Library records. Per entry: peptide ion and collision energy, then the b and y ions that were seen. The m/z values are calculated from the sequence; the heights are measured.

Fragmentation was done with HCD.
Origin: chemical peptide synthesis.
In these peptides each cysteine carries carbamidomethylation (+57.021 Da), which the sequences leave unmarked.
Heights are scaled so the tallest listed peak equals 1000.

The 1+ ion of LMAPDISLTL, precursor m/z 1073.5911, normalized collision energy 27
    233.150 [22] <y2+>
    245.132 [43] <b2+>
    316.169 [81] <b3+>
    433.266 [14] <y4+>
    528.249 [221] <b5+>
    546.350 [38] <y5+>
    641.333 [556] <b6+>
    728.365 [331] <b7+>
    758.429 [1000] <y7+>
    829.467 [447] <y8+>
    841.449 [398] <b8+>
    942.496 [290] <b9+>
    960.507 [21] <y9+>

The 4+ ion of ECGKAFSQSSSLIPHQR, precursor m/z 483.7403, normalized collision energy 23
    175.119 [53] <y1+>
    269.148 [319] <y4++>
    290.081 [42] <b2+>
    303.178 [41] <y2+>
    313.179 [19] <y8+++>
    325.690 [66] <y5++>
    342.189 [48] <y9+++>
    382.232 [28] <y6++>
    384.876 [51] <y10+++>
    413.886 [58] <y11+++>
    425.748 [138] <y7++>
    440.236 [66] <y3+>
    454.700 [16] <b8++>
    462.909 [62] <y12+++>
    469.264 [316] <y8++>
    486.588 [18] <y13+++>
    512.780 [658] <y9++>
    537.289 [1000] <y4+>
    548.294 [294] <y15+++>
    585.248 [33] <b11++>
    601.637 [31] <y16+++>
    620.326 [119] <y11++>
    641.790 [22] <b12++>
    650.373 [80] <y5+>
    729.378 [19] <y13++>
    763.457 [21] <y6+>
    780.334 [18] <b7+>

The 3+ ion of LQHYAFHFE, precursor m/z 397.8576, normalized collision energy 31
    148.060 [437] <y1+>
    190.108 [49] <b3++>
    242.150 [58] <b2+>
    295.129 [1000] <y2+>
    307.158 [11] <b5++>
    379.209 [415] <b3+>
    432.188 [921] <y3+>
    449.222 [54] <b7++>
    475.711 [275] <y7++>
    539.741 [14] <y8++>
    542.272 [49] <b4+>
    579.256 [301] <y4+>
    613.309 [108] <b5+>
    650.293 [427] <y5+>
    760.378 [129] <b6+>
    813.357 [496] <y6+>
    950.416 [13] <y7+>

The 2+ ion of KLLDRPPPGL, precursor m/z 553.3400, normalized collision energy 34
    132.102 [19] <y1+>
    242.186 [62] <b2+>
    286.176 [66] <y3+>
    355.270 [26] <b3+>
    362.229 [20] <b6++>
    383.229 [109] <y4+>
    410.756 [51] <b7++>
    459.282 [22] <b8++>
    470.297 [28] <b4+>
    480.282 [206] <y5+>
    487.793 [22] <b9++>
    626.398 [112] <b5+>
    636.383 [149] <y6+>
    723.451 [32] <b6+>
    751.410 [269] <y7+>
    820.504 [15] <b7+>
    864.494 [1000] <y8+>
    974.578 [17] <b9+>
    977.578 [667] <y9+>

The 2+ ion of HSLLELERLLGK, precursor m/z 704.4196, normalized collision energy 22
    204.134 [433] <y2+>
    225.098 [602] <b2+>
    317.218 [230] <y3+>
    338.182 [190] <b3+>
    451.266 [373] <b4+>
    580.309 [344] <b5+>
    586.404 [273] <y5+>
    602.856 [1000] <b10++>
    631.367 [536] <b11++>
    635.890 [423] <y11++>
    693.393 [251] <b6+>
    822.436 [370] <b7+>
    828.530 [298] <y7+>
    1070.657 [330] <y9+>
    1183.741 [570] <y10+>
    1204.705 [394] <b10+>
    1261.726 [166] <b11+>
    1270.773 [267] <y11+>

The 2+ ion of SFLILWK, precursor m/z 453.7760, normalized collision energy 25
    147.113 [45] <y1+>
    235.108 [434] <b2+>
    333.192 [186] <y2+>
    336.726 [32] <y5++>
    348.192 [138] <b3+>
    410.260 [30] <y6++>
    446.276 [217] <y3+>
    461.276 [28] <b4+>
    559.360 [355] <y4+>
    574.360 [12] <b5+>
    672.444 [1000] <y5+>
    760.439 [2] <b6+>
    819.513 [40] <y6+>

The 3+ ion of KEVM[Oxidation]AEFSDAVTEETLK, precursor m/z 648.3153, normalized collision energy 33
    147.113 [338] <y1+>
    252.628 [16] <b4++>
    258.145 [12] <b2+>
    260.197 [66] <y2+>
    352.668 [62] <b6++>
    357.213 [54] <b3+>
    360.692 [47] <y6++>
    361.245 [131] <y3+>
    410.227 [16] <y7++>
    426.202 [30] <b7++>
    469.718 [29] <b8++>
    490.287 [146] <y4+>
    504.249 [80] <b4+>
    527.232 [49] <b9++>
    575.286 [138] <b5+>
    619.330 [220] <y5+>
    662.808 [10] <b12++>
    704.328 [346] <b6+>
    720.377 [1000] <y6+>
    819.446 [282] <y7+>
    851.397 [124] <b7+>
    890.483 [118] <y8+>
    938.429 [43] <b8+>
    1005.510 [102] <y9+>
    1053.456 [196] <b9+>
    1092.542 [62] <y10+>
    1124.493 [197] <b10+>
    1239.610 [12] <y11+>

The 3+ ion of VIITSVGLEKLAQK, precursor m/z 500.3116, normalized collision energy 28
    147.113 [30] <y1+>
    213.160 [243] <b2+>
    275.171 [11] <y2+>
    326.244 [15] <b3+>
    346.208 [15] <y3+>
    415.261 [4] <y7++>
    427.292 [3] <b4+>
    443.771 [25] <y8++>
    459.293 [12] <y4+>
    493.306 [41] <y9++>
    536.822 [156] <y10++>
    587.346 [378] <y11++>
    643.888 [1000] <y12++>
    700.430 [101] <y13++>
    716.430 [25] <y6+>
    829.514 [17] <y7+>
    886.536 [85] <y8+>
    985.604 [16] <y9+>
    1072.636 [39] <y10+>
    1173.684 [11] <y11+>

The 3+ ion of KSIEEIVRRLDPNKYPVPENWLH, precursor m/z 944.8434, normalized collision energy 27
    156.077 [480] <y1+>
    269.161 [107] <y2+>
    455.240 [16] <y3+>
    569.283 [25] <y4+>
    670.388 [1000] <b11++>
    795.378 [64] <y6+>
    839.984 [45] <b14++>
    921.515 [36] <b15++>
    939.487 [211] <y15++>
    991.500 [39] <y8+>
    1019.576 [96] <b17++>
    1132.624 [51] <b19++>
    1154.563 [14] <y9+>
    1189.645 [29] <b20++>
    1282.658 [54] <y10+>
    1282.685 [54] <b21++>
    1339.227 [208] <b22++>
    1493.754 [24] <y12+>

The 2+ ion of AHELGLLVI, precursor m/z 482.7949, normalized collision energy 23
    132.102 [344] <y1+>
    231.170 [252] <y2+>
    367.713 [115] <b7++>
    417.248 [110] <b8++>
    621.336 [167] <b6+>
    734.420 [1000] <b7+>
    833.488 [455] <b8+>